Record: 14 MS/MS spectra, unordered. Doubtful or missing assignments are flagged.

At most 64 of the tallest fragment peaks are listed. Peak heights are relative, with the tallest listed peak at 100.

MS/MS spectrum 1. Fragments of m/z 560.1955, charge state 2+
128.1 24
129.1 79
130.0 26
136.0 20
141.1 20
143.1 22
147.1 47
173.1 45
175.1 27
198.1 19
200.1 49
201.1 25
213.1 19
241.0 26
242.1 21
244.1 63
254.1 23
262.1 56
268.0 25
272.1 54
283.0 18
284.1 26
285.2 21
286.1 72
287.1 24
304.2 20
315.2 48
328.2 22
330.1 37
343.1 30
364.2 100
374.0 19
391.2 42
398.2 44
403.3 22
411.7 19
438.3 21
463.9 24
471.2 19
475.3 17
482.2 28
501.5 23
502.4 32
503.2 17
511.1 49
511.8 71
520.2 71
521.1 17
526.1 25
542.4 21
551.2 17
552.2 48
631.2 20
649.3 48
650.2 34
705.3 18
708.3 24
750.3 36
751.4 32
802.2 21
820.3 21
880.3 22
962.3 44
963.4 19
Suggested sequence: S(+79.97)SDTEEESR
How sure: tentative
Alternatives: SS(+79.97)DTEEESR [tentative]
Localization is not certain.
Fragment matches (top candidate):
* 175.1 = y1
* 262.1 = y2
* 272.1 = b3-H3PO4
* 391.2 = y3
* 471.2 = b4
* 511.1 = prec-H3PO4 2+
* 520.2 = y4
* 521.1 = y4 iso1
* 551.2 = prec-H2O 2+
* 631.2 = b6-H3PO4 or y5-H2O
* 649.3 = y5
* 750.3 = y6

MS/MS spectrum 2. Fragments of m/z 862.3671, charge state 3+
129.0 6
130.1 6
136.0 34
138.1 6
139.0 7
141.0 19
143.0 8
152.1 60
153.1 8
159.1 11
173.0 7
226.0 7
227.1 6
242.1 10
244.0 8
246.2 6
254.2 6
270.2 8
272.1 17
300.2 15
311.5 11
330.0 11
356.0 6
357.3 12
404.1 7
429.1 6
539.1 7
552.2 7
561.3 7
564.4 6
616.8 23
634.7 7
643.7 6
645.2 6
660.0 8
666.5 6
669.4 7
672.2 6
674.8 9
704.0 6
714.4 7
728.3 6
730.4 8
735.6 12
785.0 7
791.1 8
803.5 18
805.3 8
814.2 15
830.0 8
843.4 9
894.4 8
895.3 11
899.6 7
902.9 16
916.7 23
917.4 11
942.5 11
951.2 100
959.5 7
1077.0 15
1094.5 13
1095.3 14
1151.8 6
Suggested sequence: IWSTVPT(+79.97)DEEDEMEEATNRPR
How sure: tentative
Alternatives: IWS(+79.97)TVPTDEEDEMEEATNRPR [speculative]; IWST(+79.97)VPTDEEDEMEEATNRPR [speculative]
Localization is not certain.
Fragment matches (top candidate):
* 159.1 = immonium W
* 254.2 = y2-H2O
* 272.1 = y2 or a2
* 300.2 = b2
* 616.8 = y10 2+
* 674.8 = y11 2+
* 714.4 = y6
* 803.5 = y13 2+
* 830.0 = prec-H3PO4 3+
* 843.4 = y7
* 942.5 = y15-H2O 2+
* 951.2 = y15 2+ or y16-H3PO4 2+
* 1094.5 = y19-H3PO4 2+

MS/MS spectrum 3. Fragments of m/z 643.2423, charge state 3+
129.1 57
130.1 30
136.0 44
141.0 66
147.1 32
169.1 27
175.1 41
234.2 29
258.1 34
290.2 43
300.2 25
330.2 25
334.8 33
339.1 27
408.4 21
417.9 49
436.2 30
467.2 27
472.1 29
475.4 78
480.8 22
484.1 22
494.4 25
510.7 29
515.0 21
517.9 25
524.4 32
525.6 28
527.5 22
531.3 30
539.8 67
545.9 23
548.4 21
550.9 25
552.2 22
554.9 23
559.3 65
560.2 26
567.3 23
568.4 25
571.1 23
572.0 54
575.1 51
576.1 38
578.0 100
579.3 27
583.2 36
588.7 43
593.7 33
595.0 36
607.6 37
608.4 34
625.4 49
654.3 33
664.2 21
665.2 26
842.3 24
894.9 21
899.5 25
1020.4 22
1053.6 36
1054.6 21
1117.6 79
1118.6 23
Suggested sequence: RT(+79.97)HSDAS(+79.97)DDEAFTTSK
How sure: fair
Alternatives: RTHS(+79.97)DAS(+79.97)DDEAFTTSK [speculative]; RT(+79.97)HS(+79.97)DASDDEAFTTSK [speculative]
Localization is not certain.
Fragment matches (top candidate):
* 129.1 = a1 or y1-H2O
* 147.1 = y1
* 234.2 = y2
* 290.2 = b5-H3PO4 2+
* 334.8 = y3
* 339.1 = b5 2+
* 436.2 = y4
* 524.4 = b9-H3PO4 2+
* 579.3 = b5-H3PO4
* 583.2 = y5
* 588.7 = b10-H3PO4 2+
* 654.3 = y6
* 664.2 = b11-H2O 2+
* 842.3 = b15-H3PO4 2+

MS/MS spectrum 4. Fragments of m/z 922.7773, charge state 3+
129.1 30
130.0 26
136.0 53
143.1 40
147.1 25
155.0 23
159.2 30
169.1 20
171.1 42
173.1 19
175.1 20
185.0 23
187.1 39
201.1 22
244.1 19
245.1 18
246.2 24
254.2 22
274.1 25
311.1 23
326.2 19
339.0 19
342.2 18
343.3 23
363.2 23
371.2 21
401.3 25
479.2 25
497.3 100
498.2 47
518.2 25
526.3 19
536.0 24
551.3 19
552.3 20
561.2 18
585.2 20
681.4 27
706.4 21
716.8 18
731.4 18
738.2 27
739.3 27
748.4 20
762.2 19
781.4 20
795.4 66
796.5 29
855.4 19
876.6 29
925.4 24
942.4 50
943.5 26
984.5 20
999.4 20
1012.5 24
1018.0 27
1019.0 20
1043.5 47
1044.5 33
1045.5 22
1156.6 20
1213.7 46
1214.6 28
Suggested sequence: GPRPGSLDYS(+79.97)SGEGLGLTFGGPSPGPVK
How sure: tentative
Alternatives: GPRPGSLDYSS(+79.97)GEGLGLTFGGPSPGPVK [speculative]; GPRPGS(+79.97)LDYSSGEGLGLTFGGPSPGPVK [speculative]
Localization is not certain.
Fragment matches (top candidate):
* 129.1 = y1-H2O
* 136.0 = immonium Y
* 147.1 = y1
* 155.0 = b2
* 246.2 = y2
* 311.1 = b3
* 326.2 = y3-NH3
* 343.3 = y3
* 497.3 = y5
* 552.3 = b6
* 681.4 = y7
* 795.4 = y9
* 796.5 = y9 iso1
* 925.4 = b9-H2O or y10-NH3
* 942.4 = y10
* 1012.5 = b10-H3PO4
* 1043.5 = y11
* 1044.5 = y11 iso1
* 1156.6 = y12
* 1213.7 = y13
* 1214.6 = y13 iso1

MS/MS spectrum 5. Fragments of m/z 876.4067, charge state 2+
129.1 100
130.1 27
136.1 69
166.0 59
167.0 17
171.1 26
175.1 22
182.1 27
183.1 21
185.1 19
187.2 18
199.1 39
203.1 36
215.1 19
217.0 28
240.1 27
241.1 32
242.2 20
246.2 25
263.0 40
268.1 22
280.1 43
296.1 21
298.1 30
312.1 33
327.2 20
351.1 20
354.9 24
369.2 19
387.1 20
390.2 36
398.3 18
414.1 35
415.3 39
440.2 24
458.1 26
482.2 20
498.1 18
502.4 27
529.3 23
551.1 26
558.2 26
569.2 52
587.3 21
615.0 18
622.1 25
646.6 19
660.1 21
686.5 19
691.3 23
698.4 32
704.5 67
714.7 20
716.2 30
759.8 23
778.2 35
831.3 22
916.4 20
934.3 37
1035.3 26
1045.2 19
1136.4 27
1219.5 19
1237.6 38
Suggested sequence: TTITTTTSS(+79.97)STTVGSAR
How sure: tentative
Alternatives: TTITTTTS(+79.97)SSTTVGSAR [speculative]; TTITTTTSSS(+79.97)TTVGSAR [speculative]
Localization is not certain.
Fragment matches (top candidate):
* 175.1 = y1 or a2
* 185.1 = b2-H2O
* 203.1 = b2
* 246.2 = y2
* 298.1 = b3-H2O
* 390.2 = y4
* 691.3 = y7
* 778.2 = y8
* 934.3 = y10-H3PO4
* 1136.4 = y12-H3PO4
* 1237.6 = y13-H3PO4

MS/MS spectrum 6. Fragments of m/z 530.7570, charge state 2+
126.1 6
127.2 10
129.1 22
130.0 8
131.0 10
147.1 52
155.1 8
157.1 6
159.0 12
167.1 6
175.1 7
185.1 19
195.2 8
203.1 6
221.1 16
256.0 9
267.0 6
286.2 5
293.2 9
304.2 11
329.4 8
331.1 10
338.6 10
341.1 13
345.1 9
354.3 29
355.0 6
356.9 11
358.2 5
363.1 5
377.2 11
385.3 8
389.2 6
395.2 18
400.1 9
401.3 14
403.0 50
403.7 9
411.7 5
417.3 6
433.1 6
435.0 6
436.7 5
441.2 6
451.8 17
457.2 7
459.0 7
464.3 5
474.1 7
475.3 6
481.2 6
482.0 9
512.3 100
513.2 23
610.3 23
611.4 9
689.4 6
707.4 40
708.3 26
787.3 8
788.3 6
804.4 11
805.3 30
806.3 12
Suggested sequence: TGPPPIS(+79.97)PSK
How sure: good
Fragment matches:
* 129.1 = y1-H2O
* 131.0 = a2
* 147.1 = y1
* 159.0 = b2
* 256.0 = b3
* 331.1 = y3
* 354.3 = y7-H3PO4 2+
* 400.1 = y4-H3PO4
* 403.0 = y8-H3PO4 2+ or y7 2+
* 451.8 = y8 2+
* 481.2 = y4-NH3
* 482.0 = prec-H3PO4 2+
* 610.3 = y6-H3PO4
* 707.4 = y7-H3PO4
* 708.3 = y6
* 804.4 = y8-H3PO4
* 805.3 = y7
* 806.3 = y7 iso1

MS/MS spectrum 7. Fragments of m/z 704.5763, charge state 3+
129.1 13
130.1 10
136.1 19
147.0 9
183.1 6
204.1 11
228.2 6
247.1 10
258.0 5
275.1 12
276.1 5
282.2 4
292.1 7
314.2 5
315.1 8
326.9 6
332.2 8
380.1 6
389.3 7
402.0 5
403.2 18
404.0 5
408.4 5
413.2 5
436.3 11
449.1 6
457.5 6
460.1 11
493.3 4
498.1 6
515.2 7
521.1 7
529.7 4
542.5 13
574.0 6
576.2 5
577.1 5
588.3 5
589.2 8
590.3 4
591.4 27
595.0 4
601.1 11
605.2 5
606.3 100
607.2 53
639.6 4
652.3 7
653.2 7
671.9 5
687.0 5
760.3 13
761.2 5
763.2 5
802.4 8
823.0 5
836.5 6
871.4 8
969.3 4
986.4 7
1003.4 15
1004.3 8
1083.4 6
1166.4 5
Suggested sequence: RQQYS(+79.97)DQDYHS(+79.97)S(+79.97)TEK
How sure: tentative
Alternatives: RQQYS(+79.97)DQDYHS(+79.97)ST(+79.97)EK [speculative]; RQQYS(+79.97)DQDYHSS(+79.97)T(+79.97)EK [speculative]
Localization is not certain.
Fragment matches (top candidate):
* 129.1 = a1 or y1-H2O
* 136.1 = immonium Y
* 147.0 = y1
* 258.0 = y2-H2O
* 413.2 = b3
* 542.5 = b8-H2O 2+
* 576.2 = b4
* 652.3 = b10-H3PO4 2+
* 760.3 = b6-H3PO4 or y11-NH3 2+
* 986.4 = b7
* 1003.4 = b8-H3PO4
* 1004.3 = b8-H3PO4 iso1
* 1083.4 = b8-H2O
* 1166.4 = b9-H3PO4

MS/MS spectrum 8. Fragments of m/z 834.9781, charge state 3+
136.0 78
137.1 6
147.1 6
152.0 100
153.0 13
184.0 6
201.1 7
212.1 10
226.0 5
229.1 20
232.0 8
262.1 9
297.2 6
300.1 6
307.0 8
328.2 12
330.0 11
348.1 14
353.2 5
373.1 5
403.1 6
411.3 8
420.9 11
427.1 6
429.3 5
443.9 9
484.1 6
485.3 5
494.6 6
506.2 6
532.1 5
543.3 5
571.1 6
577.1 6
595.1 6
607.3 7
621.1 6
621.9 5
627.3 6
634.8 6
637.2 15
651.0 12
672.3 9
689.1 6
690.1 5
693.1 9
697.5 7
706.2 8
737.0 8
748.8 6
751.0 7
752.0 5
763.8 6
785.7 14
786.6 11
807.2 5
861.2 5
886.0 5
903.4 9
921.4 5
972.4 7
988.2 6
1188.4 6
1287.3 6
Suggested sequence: NNVTNYNTVVEANS(+79.97)DS(+79.97)DDEDK
How sure: good
Alternatives: NNVTNYNT(+79.97)VVEANSDS(+79.97)DDEDK [speculative]
Localization is not certain.
Fragment matches (top candidate):
* 136.0 = immonium Y
* 147.1 = y1
* 201.1 = a2
* 212.1 = b2-NH3
* 229.1 = b2
* 262.1 = y2
* 300.1 = a3
* 328.2 = b3
* 373.1 = y3-H2O
* 403.1 = y7-H3PO4 2+
* 429.3 = b4
* 506.2 = y4
* 543.3 = b5
* 621.1 = y5
* 693.1 = y11 2+ or y12-H3PO4 2+
* 706.2 = b6
* 903.4 = b8-H2O
* 921.4 = b8

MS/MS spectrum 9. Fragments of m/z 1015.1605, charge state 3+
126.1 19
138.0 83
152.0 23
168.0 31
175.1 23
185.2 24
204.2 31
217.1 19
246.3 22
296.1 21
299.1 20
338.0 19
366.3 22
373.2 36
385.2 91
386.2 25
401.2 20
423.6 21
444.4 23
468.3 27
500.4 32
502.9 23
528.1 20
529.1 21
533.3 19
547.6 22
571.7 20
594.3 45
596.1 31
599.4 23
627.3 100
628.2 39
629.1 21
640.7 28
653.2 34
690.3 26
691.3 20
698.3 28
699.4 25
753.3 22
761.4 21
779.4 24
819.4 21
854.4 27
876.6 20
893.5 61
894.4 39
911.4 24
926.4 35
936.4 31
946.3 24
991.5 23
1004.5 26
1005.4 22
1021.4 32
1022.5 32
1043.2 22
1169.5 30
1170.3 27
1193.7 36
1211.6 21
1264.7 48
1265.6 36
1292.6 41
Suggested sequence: unassigned

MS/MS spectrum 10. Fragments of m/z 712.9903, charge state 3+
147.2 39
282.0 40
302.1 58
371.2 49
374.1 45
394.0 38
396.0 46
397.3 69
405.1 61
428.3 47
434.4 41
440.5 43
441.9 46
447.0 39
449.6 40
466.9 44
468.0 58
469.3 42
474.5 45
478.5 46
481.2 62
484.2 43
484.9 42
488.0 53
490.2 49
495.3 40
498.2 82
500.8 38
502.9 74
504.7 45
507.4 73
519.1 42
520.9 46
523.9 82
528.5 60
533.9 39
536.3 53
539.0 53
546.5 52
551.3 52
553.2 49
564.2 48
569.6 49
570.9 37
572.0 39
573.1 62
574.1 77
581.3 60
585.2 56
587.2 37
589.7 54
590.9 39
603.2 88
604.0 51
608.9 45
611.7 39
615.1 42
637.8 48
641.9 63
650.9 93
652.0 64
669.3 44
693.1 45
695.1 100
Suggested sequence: no confident match

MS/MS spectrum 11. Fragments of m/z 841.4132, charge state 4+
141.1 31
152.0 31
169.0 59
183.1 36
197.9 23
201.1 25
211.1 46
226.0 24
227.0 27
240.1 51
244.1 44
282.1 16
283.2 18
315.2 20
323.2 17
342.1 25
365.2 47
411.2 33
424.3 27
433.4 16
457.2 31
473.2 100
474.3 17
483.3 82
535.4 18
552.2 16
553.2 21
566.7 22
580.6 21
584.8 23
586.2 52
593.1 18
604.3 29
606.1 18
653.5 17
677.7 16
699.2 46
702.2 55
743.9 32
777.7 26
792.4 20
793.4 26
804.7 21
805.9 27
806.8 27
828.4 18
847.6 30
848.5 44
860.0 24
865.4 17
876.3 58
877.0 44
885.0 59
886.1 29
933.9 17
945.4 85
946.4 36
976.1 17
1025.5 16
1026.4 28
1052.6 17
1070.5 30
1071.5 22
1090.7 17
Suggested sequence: LPEDDEPPARPPAPAGASPLAEPAAPPST(+79.97)PAAPK
How sure: fair
Alternatives: LPEDDEPPARPPAPAGASPLAEPAAPPS(+79.97)TPAAPK [speculative]
Localization is not certain.
Fragment matches (top candidate):
* 183.1 = a2
* 211.1 = b2
* 244.1 = y2
* 315.2 = y3
* 424.3 = y9-H3PO4 2+
* 473.2 = y9 2+
* 483.3 = y5
* 552.2 = b5-H2O
* 699.2 = b6
* 792.4 = y17-H3PO4 2+
* 805.9 = b16 2+
* 848.5 = y8
* 865.4 = a8
* 877.0 = y18 2+
* 885.0 = b18 2+
* 933.9 = b19 2+
* 945.4 = y9
* 946.4 = y9 iso1
* 976.1 = y22-H3PO4 2+ or y31-H3PO4 3+

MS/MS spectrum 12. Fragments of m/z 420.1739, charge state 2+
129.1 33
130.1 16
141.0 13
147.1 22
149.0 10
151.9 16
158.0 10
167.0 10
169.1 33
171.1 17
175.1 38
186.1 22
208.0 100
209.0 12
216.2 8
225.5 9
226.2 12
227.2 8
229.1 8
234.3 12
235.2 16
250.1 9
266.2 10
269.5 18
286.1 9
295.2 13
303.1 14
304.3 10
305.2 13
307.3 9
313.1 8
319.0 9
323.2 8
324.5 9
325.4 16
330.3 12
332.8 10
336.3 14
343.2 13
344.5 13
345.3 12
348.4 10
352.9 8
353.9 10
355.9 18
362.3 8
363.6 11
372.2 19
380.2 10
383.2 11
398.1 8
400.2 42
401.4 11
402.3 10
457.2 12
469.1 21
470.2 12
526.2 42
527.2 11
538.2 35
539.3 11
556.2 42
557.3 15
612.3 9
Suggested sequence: SGAGS(+79.97)QPR
How sure: fair
Alternatives: S(+79.97)GAGSQPR [speculative]
Localization is not certain.
Fragment matches (top candidate):
* 175.1 = y1
* 216.2 = b3
* 400.2 = y3
* 526.2 = y5-H3PO4
* 527.2 = y5-H3PO4 iso1

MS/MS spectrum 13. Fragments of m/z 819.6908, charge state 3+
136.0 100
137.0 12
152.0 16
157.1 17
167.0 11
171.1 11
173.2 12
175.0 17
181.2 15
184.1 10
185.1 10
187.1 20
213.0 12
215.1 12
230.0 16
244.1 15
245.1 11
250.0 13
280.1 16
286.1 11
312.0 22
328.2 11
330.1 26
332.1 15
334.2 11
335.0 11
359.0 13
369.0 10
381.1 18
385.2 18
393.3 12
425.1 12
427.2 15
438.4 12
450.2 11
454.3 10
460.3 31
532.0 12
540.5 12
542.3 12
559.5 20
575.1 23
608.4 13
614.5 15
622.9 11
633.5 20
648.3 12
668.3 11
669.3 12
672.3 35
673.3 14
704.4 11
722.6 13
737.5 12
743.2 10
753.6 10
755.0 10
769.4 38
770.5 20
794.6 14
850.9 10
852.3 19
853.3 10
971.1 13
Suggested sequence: DVATS(+79.97)PISPTENNTT(+79.97)PPDALTR
How sure: speculative
Alternatives: DVATSPIS(+79.97)PTENNTT(+79.97)PPDALTR [speculative]; DVATS(+79.97)PIS(+79.97)PTENNTTPPDALTR [speculative]; DVATS(+79.97)PISPT(+79.97)ENNTTPPDALTR [speculative]
Localization is not certain.
Fragment matches (top candidate):
* 175.0 = y1
* 187.1 = a2
* 215.1 = b2
* 286.1 = b3
* 460.3 = y4
* 672.3 = y6
* 673.3 = y6 iso1
* 769.4 = y7
* 770.5 = y7 iso1
* 852.3 = y8-H3PO4
* 853.3 = y8-H3PO4 iso1

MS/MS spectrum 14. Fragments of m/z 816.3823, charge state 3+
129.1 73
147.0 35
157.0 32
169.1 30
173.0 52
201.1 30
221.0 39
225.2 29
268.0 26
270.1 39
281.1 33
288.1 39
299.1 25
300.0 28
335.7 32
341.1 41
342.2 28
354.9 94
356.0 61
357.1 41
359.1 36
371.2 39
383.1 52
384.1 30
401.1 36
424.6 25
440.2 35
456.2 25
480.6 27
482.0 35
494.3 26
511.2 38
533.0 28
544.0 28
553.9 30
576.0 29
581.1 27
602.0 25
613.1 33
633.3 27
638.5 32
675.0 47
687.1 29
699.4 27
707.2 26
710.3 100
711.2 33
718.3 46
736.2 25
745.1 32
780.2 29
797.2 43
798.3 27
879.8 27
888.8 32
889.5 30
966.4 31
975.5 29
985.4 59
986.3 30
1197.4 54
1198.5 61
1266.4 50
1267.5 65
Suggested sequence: unidentified

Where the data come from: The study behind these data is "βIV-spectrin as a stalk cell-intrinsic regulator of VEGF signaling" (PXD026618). Source organism: Mus musculus. MS instrument: Orbitrap Fusion Lumos. Low-resolution MS/MS; allow 0.5 m/z on fragment masses.